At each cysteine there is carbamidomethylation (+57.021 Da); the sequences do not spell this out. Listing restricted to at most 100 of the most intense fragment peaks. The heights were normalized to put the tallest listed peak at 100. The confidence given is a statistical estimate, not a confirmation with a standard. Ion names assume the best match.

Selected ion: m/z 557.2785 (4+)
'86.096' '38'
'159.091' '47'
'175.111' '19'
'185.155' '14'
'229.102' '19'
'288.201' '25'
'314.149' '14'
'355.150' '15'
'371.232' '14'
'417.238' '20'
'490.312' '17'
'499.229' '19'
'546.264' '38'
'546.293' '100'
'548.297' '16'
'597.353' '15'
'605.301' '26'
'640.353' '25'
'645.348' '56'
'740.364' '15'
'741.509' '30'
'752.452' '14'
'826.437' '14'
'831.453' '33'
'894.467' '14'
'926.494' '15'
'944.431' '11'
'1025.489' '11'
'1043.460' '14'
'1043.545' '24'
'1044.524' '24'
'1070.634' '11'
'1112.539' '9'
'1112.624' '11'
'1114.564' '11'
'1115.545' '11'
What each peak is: y4 at 546.29, y5 at 645.35, imm W at 159.09, imm L/I at 86.10, y2 at 288.20, y3 at 417.24, b9 at 926.49, y8-18 at 1025.49, y9 at 1114.56
Top hit: LVEGLQGQTWAPDWVEELR, strong
PTMs: none
Elemental formula: C101H152N26O31
Error: -12.0 ppm
Explained intensity: 40%
Bonds covered: 6 of 18
Species: Homo sapiens
Neutral mass: 2225.085 Da
Order not fixed by the main ion series: L1-T9, A11-W14, L18-R19

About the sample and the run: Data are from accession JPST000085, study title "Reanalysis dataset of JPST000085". The biological source of the sample is Homo sapiens. Conditions of this sample: strain: 585A1 induced pluripotent stem cell line; material: cells. The protease used was trypsin. MS/MS acquired on TripleTOF 5600.